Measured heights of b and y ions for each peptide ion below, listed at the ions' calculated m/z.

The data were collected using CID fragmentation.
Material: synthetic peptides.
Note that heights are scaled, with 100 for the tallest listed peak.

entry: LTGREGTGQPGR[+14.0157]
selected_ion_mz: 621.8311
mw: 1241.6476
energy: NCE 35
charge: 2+
productMz: [189.135, 215.139, 246.156, 272.160, 315.172, 343.209, 358.190, 386.701, 428.262, 450.730, 471.267, 486.254, 514.765, 527.767, 528.289, 557.304, 565.289, 614.326, 629.337, 686.358, 715.373, 772.395, 815.401, 900.453, 997.506, 1054.528]
abundance: [9, 5, 8, 1, 1, 46, 3, 1, 25, 1, 9, 4, 21, 1, 27, 26, 15, 11, 7, 58, 7, 15, 46, 100, 3, 43]
annotation: ["y1", "b2", "y2", "b3", "y6(2+)", "y3", "b7(2+)", "b8(2+)", "b4", "b9(2+)", "y4", "y9(2+)", "y10(2+)", "b11(2+)", "y5", "b5", "y11(2+)", "b6", "y6", "y7", "b7", "b8", "y8", "b9", "b10", "b11"]

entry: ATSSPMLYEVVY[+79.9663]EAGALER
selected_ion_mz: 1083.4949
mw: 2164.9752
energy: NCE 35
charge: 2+
productMz: [304.162, 347.156, 417.246, 444.209, 488.283, 544.245, 545.304, 575.249, 616.341, 688.333, 745.384, 796.374, 851.397, 861.894, 910.420, 953.936, 980.439, 988.414, 997.452, 1047.976, 1087.482, 1178.576, 1186.550, 1315.593, 1421.606, 1478.656, 1550.648, 1591.740, 1621.686, 1678.707, 1722.781, 1749.744, 1819.834, 1862.828, 1991.871, 1993.898]
abundance: [1, 1, 19, 1, 19, 4, 42, 4, 31, 6, 32, 2, 10, 5, 100, 17, 14, 94, 8, 9, 6, 13, 55, 47, 9, 63, 9, 20, 16, 9, 3, 8, 11, 3, 5, 2]
annotation: ["y2", "b4", "y3", "b5", "y4", "y9(2+)", "y5", "b6", "y6", "b7", "y7", "y13(2+)", "b8", "y14(2+)", "y15(2+)", "y16(2+)", "b9", "y8", "y17(2+)", "y18(2+)", "y9", "b11", "y10", "y11", "b12", "y12", "b13", "y13", "b14", "b15", "y14", "b16", "y15", "b17", "b18", "y17"]

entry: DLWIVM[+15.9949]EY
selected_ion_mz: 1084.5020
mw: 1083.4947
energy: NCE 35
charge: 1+
productMz: [415.198, 458.159, 528.282, 557.228, 627.350, 670.312, 774.385, 856.391, 903.428]
abundance: [13, 10, 22, 25, 33, 13, 42, 30, 100]
annotation: ["b3", "y3", "b4", "y4", "b5", "y5", "b6", "y6", "b7"]

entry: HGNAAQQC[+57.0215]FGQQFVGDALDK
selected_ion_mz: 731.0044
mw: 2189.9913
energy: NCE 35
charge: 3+
productMz: [262.140, 290.135, 309.131, 354.165, 359.193, 375.224, 380.168, 432.727, 434.180, 446.261, 451.205, 496.756, 507.714, 536.225, 560.785, 561.288, 579.263, 589.296, 600.254, 618.309, 662.830, 664.283, 707.322, 717.378, 737.818, 742.846, 787.352, 806.875, 815.863, 864.446, 867.353, 870.904, 873.376, 906.423, 908.895, 965.437, 992.505, 1014.421, 1022.950, 1071.443, 1120.563, 1177.585, 1199.501, 1324.653, 1327.560, 1484.684]
abundance: [6, 2, 1, 3, 2, 7, 3, 1, 10, 10, 9, 6, 11, 8, 3, 15, 17, 10, 24, 76, 7, 69, 13, 41, 22, 9, 100, 20, 19, 47, 13, 6, 17, 3, 26, 36, 20, 15, 22, 5, 4, 13, 7, 5, 1, 2]
annotation: ["y2", "b6(2+)", "b3", "b7(2+)", "y7(2+)", "y3", "b4", "y8(2+)", "b8(2+)", "y4", "b5", "y9(2+)", "b9(2+)", "b10(2+)", "y10(2+)", "y5", "b6", "y11(2+)", "b11(2+)", "y6", "y12(2+)", "b12(2+)", "b7", "y7", "b13(2+)", "y13(2+)", "b14(2+)", "y14(2+)", "b15(2+)", "y8", "b8", "y15(2+)", "b16(2+)", "y16(2+)", "b17(2+)", "b18(2+)", "y9", "b9", "b19(2+)", "b10", "y10", "y11", "b11", "y12", "b12", "y13"]